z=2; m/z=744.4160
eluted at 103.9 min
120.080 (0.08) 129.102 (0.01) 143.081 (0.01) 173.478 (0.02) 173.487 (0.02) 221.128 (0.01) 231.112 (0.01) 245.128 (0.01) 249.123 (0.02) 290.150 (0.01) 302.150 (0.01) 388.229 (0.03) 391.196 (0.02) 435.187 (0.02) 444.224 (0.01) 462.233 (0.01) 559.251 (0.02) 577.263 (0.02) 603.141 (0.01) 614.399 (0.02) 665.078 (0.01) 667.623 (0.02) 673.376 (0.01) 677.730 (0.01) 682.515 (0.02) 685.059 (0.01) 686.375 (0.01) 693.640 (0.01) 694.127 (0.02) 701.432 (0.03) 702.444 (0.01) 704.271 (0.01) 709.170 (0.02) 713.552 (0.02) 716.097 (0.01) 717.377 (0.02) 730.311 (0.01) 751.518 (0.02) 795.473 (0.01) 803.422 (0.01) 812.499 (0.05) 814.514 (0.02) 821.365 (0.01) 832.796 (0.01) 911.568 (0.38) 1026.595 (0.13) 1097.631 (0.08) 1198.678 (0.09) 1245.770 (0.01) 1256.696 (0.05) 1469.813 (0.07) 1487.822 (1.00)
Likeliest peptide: AAFTADPLSLLRNV (very high, 99%)
Mods: none
Elemental formula: C67H110N18O20
Explained intensity: 79%
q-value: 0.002
Observed mass: 1486.817 Da
Ions assigned:
1487.822  parent
911.568  y8
1026.595  y9
1198.678  y11
1097.631  y10
120.080  F immonium
1256.696  b12
701.432  y6
388.229  y3
814.514  y7
391.196  b4
435.187  int FTAD
577.263  b6
559.251  b6-H2O
614.399  y5
444.224  b5-H2O
290.150  b3
462.233  b5
143.081  b2
673.376  y12++

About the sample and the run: The biological source of the sample is Homo sapiens. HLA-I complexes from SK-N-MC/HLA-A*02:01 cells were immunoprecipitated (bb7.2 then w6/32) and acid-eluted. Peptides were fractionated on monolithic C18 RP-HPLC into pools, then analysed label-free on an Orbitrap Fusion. Recorded for this sample: run type: fraction series; strain: SK-N-MC expressing HLA-A*02:01; material: cells; health: Ewing sarcoma; treatment: untreated; extract: HLA class I peptides (bb7.2 immunoprecipitation); fraction: 9. The peptides were measured without protease digestion. Instrument: Orbitrap Fusion.